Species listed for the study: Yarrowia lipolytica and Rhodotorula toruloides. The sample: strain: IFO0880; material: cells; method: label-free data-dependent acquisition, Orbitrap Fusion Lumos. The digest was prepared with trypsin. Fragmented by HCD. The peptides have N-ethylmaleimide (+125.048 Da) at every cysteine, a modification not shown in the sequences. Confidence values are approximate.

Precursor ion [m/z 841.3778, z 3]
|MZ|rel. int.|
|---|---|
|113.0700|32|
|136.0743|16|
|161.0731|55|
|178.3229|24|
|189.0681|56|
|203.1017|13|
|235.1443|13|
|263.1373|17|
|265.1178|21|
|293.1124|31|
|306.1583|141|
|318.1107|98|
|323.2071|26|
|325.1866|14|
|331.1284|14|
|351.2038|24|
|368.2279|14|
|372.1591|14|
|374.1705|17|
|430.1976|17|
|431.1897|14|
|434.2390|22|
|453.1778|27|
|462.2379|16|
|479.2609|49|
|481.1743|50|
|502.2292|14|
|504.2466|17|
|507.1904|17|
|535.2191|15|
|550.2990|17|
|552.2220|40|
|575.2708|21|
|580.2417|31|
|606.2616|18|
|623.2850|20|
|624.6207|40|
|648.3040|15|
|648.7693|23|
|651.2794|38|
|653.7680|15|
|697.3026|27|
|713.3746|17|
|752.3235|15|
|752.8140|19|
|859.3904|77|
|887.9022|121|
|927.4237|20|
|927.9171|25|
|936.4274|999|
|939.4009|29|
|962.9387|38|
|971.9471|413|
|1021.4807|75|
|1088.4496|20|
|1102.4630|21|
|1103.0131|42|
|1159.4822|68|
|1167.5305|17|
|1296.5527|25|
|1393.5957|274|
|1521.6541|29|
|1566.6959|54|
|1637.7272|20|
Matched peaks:
306.1583	y2 +MR
939.4009	y9
1102.4630	y10 +Y
1159.4822	y11 +G
1296.5527	y12 +H
648.7693	y12^2+
1393.5957	y13 +P
697.3026	y13^2+
1521.6541	y14 +Q
859.3904	y16^2+ +PV
887.9022	y17^2+ +G
936.4274	y18^2+ +P
971.9471	y19^2+ +A
1021.4807	y20^2+ +V
1103.0131	y21^2+ +Y
1167.5305	y22^2+ +E
189.0681	b2 +GM
318.1107	b3 +E
481.1743	b4 +Y
580.2417	b5 +V
651.2794	b6 +A
752.3235	y14-H2O^2+
752.8140	y14-NH3^2+
927.4237	y18-H2O^2+
927.9171	y18-NH3^2+
962.9387	y19-H2O^2+
1566.6959	b15-NH3
161.0731	a2
453.1778	a4
623.2850	a6
235.1443	internal YV-CO
263.1373	internal YV
265.1178	internal EY-CO
293.1124	internal EY
325.1866	internal PVQ
351.2038	internal PGPV
479.2609	internal PGPVQ
136.0743	immonium Y
Top hit: GMEYVAPGPVQPHGYGSGYGPDMR 99%
Mods: none | Chemical formula: C111H160N30O34S2 | Mass error: -1.5 ppm | Intensity explained: 86% | Measured neutral mass: 2521.112 Da | Order taken from the database: G1-M2, P9-V10, G16-D22, M23-R24